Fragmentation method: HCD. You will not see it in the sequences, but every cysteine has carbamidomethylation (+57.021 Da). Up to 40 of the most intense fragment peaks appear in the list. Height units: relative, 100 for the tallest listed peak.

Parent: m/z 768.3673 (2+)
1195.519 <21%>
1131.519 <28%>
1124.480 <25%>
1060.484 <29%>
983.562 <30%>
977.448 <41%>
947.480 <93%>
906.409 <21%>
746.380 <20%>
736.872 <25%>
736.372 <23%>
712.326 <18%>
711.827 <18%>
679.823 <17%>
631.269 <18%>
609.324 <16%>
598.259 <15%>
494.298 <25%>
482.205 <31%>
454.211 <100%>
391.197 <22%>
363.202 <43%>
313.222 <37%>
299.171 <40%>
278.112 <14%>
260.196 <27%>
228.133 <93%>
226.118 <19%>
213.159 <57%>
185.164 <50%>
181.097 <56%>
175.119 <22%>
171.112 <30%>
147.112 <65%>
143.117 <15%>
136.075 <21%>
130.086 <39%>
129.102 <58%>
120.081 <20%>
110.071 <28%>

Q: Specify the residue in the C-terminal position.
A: Lysine, i.e. K.

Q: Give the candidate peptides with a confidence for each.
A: IGGLAM[Oxidation]ACHDSFLK
Chance of being right: 0.99

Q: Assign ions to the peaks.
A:
147.112,y1
260.196,y2
494.298,y4
609.324,y5
746.380,y6
906.409,y7
977.448,y8
1124.480,y9
1195.519,y10
598.259,y10^2
711.827,y13^2
171.112,b2
228.133,b3
129.102,y1-H2O
130.086,y1-NH3
1060.484,y9-CH4SO
1131.519,y10-CH4SO
679.823,y13-CH4SO^2
143.117,a2
736.372,prec-CH4SO^2
299.171,int(GGLA)
110.071,imm H
120.081,imm F
712.326,y13^2 13C
736.872,prec-CH4SO^2 13C